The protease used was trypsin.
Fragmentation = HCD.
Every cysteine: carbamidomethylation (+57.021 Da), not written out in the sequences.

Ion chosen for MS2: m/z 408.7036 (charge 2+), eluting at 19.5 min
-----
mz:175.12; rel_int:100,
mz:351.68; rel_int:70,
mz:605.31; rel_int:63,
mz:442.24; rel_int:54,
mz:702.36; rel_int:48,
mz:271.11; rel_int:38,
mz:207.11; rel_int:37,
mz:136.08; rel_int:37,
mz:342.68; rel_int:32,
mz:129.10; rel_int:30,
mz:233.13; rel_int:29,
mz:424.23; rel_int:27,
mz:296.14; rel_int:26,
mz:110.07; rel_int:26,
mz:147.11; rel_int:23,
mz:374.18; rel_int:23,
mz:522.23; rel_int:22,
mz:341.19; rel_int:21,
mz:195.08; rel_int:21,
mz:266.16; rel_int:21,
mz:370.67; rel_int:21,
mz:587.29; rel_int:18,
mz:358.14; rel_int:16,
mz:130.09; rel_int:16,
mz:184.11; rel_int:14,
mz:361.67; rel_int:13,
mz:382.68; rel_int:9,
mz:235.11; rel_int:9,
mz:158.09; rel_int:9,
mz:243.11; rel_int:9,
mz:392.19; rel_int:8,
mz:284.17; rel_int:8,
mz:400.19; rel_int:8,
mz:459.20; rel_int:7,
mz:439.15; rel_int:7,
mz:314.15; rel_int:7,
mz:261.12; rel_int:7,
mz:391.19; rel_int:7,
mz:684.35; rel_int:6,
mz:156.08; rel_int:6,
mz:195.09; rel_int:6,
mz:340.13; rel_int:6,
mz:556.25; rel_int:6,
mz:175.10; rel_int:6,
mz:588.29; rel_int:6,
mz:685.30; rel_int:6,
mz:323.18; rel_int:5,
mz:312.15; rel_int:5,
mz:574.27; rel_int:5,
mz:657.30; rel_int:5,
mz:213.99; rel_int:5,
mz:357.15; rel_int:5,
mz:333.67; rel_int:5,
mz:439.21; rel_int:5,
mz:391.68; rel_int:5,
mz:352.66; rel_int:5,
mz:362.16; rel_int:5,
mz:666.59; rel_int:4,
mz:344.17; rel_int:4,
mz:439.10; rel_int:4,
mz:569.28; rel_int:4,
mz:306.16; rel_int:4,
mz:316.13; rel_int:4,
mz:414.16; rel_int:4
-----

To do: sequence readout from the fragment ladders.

The precursor is at m/z 408.7036, its charge is 2+, and its neutral mass is 815.393 Da.

y ions in order from the C-terminus, measured from water plus a proton (19.018):
y1 147.11: +128.09 = K
y2 284.17: +137.06 = H
y3 341.19: +57.02 = G
y4 442.24: +101.05 = T
y5 605.31: +163.07 = Y
y6 702.36: +97.05 = P
Final y -> MH+: 114.04 = N

For the matched peptide, NPYTGHK, the calculated mass is 815.393 Da.

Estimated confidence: near certain
Ions assigned: y6^2+ at 351.68, y5 at 605.31, y4 at 442.24, y6 at 702.36, imm Y at 136.08, y6-H2O^2+ at 342.68, y1-H2O at 129.10, int(PY-CO) at 233.13, y4-H2O at 424.23, int(TGH) at 296.14, imm H at 110.07, y1 at 147.11, y3 at 341.19, b2-NH3 at 195.08, y2-H2O at 266.16, y5-H2O at 587.29, b3-NH3 at 358.14, y1-NH3 at 130.09, a2 at 184.11, y2 at 284.17, prec-NH3^2+ at 400.19, int(YTGH) at 459.20, int(PY) at 261.12, int(PYTGH) at 556.25, y3-H2O at 323.18